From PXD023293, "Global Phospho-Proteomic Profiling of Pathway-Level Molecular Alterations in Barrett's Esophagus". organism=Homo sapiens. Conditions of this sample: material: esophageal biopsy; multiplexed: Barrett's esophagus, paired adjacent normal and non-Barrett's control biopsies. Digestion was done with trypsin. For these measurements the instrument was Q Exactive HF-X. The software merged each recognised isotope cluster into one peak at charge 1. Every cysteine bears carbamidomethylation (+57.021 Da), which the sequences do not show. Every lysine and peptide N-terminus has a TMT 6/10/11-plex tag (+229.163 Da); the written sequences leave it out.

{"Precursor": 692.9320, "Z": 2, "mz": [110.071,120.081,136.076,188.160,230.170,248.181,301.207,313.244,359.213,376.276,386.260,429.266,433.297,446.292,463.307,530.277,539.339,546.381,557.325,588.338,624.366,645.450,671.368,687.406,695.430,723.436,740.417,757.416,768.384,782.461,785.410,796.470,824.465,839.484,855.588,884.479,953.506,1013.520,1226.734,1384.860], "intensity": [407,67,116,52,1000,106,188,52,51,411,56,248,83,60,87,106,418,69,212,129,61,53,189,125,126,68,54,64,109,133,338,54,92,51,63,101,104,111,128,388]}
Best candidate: EGNPIVLGK
Chance of being right: 90%
Runners-up: none in contention
PTMs: only the fixed ones
Chemical formula: C57[13C]8H111N13[15N]2O17
Precursor mass error: +0.2 ppm
Explained intensity: 37%
Bonds covered: 6 of 8
Protein: Mimecan (OGN, P20774)
Location: 273-281
Protein's organism: Homo sapiens
Specificity: one end was not made by the enzyme
Marked peaks: 230.170 [cleaved tag], 359.213 [b1], 376.276 [y1], 433.297 [y2], 530.277 [b3], 546.381 [y3], 645.450 [y4], 740.417 [b5], 839.484 [b6], 855.588 [y6], 1384.860 [prec]